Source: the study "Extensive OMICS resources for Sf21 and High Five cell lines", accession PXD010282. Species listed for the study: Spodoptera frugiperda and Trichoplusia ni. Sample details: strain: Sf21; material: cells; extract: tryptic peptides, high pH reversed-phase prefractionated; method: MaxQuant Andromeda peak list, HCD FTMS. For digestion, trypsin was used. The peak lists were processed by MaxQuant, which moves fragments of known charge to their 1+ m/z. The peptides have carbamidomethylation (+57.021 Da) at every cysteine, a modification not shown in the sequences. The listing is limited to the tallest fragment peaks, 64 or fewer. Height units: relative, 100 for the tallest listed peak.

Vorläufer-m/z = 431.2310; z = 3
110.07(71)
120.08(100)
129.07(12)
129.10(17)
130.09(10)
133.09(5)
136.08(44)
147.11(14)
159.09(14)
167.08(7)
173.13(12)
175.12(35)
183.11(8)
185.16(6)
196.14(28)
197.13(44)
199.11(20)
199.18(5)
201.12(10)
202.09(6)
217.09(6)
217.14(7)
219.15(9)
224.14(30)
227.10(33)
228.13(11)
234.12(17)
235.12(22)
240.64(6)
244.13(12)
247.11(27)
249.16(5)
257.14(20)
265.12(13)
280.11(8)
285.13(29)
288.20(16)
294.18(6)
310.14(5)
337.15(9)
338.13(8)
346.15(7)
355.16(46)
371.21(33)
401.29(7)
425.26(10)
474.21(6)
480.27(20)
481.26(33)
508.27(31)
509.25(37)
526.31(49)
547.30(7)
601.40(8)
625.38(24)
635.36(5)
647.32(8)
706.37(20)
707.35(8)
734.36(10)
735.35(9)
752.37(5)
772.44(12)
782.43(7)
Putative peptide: EYLNFVTHIR - 0.99
Formula: C60H90N16O16
Theoretical neutral mass: 1290.6721 Da
Error: -0.7 ppm
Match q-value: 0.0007
Neutral mass: 1290.671 Da
Assigned peaks:
- y1, 175.12
- y2, 288.20
- y3, 425.26
- y4, 526.31
- y5, 625.38
- y6, 772.44
- a2, 265.12
- H immonium, 110.07
- F immonium, 120.08
- Y immonium, 136.08